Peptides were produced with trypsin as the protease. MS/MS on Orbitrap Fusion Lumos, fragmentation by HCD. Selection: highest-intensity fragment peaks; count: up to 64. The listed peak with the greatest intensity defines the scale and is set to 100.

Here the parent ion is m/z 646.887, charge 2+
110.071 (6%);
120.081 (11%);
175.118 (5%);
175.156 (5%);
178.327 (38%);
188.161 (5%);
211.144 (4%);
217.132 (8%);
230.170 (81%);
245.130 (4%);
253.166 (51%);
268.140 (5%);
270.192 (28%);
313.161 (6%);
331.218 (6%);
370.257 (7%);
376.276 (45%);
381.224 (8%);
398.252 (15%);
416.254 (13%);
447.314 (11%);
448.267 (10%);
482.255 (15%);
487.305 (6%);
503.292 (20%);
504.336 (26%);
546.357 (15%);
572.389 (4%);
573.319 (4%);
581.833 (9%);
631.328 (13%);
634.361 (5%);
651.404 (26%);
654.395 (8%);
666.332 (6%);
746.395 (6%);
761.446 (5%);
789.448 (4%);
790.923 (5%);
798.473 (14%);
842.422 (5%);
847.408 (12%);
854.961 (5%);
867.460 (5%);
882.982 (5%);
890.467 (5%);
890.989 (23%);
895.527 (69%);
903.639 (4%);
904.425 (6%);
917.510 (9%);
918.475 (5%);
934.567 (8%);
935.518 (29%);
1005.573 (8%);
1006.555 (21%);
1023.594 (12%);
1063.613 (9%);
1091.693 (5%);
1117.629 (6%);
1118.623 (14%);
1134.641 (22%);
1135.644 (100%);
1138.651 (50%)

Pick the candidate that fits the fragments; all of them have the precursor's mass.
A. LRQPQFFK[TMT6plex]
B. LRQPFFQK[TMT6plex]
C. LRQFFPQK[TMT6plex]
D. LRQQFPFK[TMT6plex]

B

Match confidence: 99%
Marked peaks: {"tag ion": 230.170, "y(5)": 895.527, "b(2)-NH3": 253.166, "y(1)": 376.276, "b(2)": 270.192, "y(2)": 504.336, "y(3)": 651.404, "y(6)-NH3": 1006.555, "b(3)": 398.252, "y(4)": 798.473, "y(6)": 1023.594, "imm. F": 120.081, "y(5)++": 448.267, "y(7)-NH3++": 581.833, "b(7)": 917.510, "b(3)-NH3": 381.224, "a(3)": 370.257, "y(2)-NH3": 487.305, "a(6)": 761.446, "b(6)": 789.448}